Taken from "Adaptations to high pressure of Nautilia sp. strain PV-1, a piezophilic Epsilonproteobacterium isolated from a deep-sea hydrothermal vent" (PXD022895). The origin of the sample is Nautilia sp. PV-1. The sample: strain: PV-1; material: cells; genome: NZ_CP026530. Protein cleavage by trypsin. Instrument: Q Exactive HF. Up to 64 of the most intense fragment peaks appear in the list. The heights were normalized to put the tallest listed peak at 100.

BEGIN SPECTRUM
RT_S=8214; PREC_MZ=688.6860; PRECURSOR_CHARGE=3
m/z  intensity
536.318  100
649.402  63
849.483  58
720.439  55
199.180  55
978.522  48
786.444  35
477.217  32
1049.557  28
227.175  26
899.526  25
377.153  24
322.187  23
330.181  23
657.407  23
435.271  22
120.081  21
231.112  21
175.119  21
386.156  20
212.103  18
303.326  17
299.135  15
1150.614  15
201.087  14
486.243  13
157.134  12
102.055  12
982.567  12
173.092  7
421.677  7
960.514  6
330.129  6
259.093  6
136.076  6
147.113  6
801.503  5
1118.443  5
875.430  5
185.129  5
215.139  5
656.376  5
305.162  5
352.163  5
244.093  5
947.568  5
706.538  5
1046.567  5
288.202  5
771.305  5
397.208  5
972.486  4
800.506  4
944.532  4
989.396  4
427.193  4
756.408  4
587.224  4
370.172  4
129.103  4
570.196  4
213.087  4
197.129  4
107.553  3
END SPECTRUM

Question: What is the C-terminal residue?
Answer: R, that is, arginine.

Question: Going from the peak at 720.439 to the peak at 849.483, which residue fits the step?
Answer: Between the peaks lies a gap of 129.044, matching glutamate (E), for which the residue mass is 129.043.

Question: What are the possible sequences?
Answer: ILPNSAGC[Carbamidomethyl]TTAEEAITLFR (99%)

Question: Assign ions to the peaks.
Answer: [(102.055, "imm. E"), (120.081, "imm. F"), (157.134, "int(AI-CO)"), (173.092, "int(TA)"), (175.119, "y1"), (185.129, "int(AI)"), (197.129, "int(IT-H2O)"), (199.180, "a2"), (201.087, "int(AE)"), (212.103, "int(PN)"), (215.139, "int(IT)"), (227.175, "b2"), (259.093, "int(EE)"), (299.135, "int(PNS)"), (305.162, "y2-NH3"), (322.187, "y2"), (330.129, "int(AEE)"), (370.172, "int(PNSA)"), (427.193, "int(PNSAG)"), (435.271, "y3"), (536.318, "y4"), (587.224, "int(PNSAGC[Carbamidomethyl])"), (649.402, "y5"), (720.439, "y6"), (849.483, "y7"), (960.514, "y8-H2O"), (978.522, "y8"), (1049.557, "y9"), (1150.614, "y10")]

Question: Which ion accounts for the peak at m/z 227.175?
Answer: m/z 227.175 represents b2, namely the first 2 residues (IL), charge 1+.

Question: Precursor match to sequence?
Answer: Theory gives m/z 688.6859; the error is then +0.2 ppm.

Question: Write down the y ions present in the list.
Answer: y1, y2, y3, y4, y5, y6, y7, y8, y9 and y10.

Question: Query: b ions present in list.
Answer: b2.